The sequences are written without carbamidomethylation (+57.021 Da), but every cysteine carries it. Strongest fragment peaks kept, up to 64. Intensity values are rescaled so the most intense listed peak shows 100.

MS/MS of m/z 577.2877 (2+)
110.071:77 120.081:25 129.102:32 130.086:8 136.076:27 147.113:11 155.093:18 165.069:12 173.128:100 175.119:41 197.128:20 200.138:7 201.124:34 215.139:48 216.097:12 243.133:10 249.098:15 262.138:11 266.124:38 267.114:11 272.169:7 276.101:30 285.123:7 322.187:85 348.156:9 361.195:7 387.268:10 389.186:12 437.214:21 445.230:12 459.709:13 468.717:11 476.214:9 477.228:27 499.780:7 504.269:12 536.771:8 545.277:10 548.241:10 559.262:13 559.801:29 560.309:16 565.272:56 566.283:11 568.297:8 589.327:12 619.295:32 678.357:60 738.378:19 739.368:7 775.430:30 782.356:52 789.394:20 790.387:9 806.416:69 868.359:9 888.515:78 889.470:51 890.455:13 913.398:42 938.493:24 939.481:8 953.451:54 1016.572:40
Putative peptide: SLM[+15.9949]QLQDFR, firm, 99%
Modified residues: oxidation on M3
Calculated monoisotopic mass: 1152.5597 Da
Precursor mass error: +1.0 ppm
Matched intensity: 40%
Bonds covered: 7 of 8
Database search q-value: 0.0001
Precursor neutral mass: 1152.561 Da
Order not shown by the fragments: S1-L2
What each peak is:
110.071 77 ?
120.081 25 immonium F
129.102 32 ?
130.086 8 ?
136.076 27 ?
147.113 11 ?
155.093 18 ?
165.069 12 ?
173.128 100 a2
175.119 41 y1
197.128 20 ?
200.138 7 ?
201.124 34 b2
215.139 48 ?
216.097 12 ?
243.133 10 ?
249.098 15 ?
262.138 11 ?
266.124 38 ?
267.114 11 ?
272.169 7 ?
276.101 30 ?
285.123 7 ?
322.187 85 y2
348.156 9 b3
361.195 7 ?
387.268 10 ?
389.186 12 int LM[+15.9949]Q
437.214 21 y3
445.230 12 y7-CH4SO 2+
459.709 13 ?
468.717 11 y7-NH3 2+
476.214 9 b4
477.228 27 y7 2+
499.780 7 ?
504.269 12 ?
536.771 8 ?
545.277 10 ?
548.241 10 y4-NH3
559.262 13 ?
559.801 29 ?
560.309 16 ?
565.272 56 y4
566.283 11 ?
568.297 8 ?
589.327 12 ?
619.295 32 ?
678.357 60 y5
738.378 19 ?
739.368 7 ?
775.430 30 ?
782.356 52 ?
789.394 20 y6-NH3
790.387 9 ?
806.416 69 y6
868.359 9 ?
888.515 78 ?
889.470 51 ?
890.455 13 ?
913.398 42 ?
938.493 24 ?
939.481 8 ?
953.451 54 y7
1016.572 40 ?
Likely co-fragmented peptide: EIMYDLEDK, charge 2, m/z 578.26; its peaks: y1 at 147.113, b2 at 243.133, y2 at 262.138, y4 at 504.269, y5 at 619.295, y6 at 782.356, y7 at 913.398

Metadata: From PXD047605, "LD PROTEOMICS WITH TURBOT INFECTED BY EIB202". Sample from Scophthalmus maximus. Recorded for this sample: material: liver lipid droplets; time: 48 hours post-injection; treatment: PBS injection (control). The peptides result from digestion with trypsin. Instrument and fragmentation method: Q Exactive HF, HCD.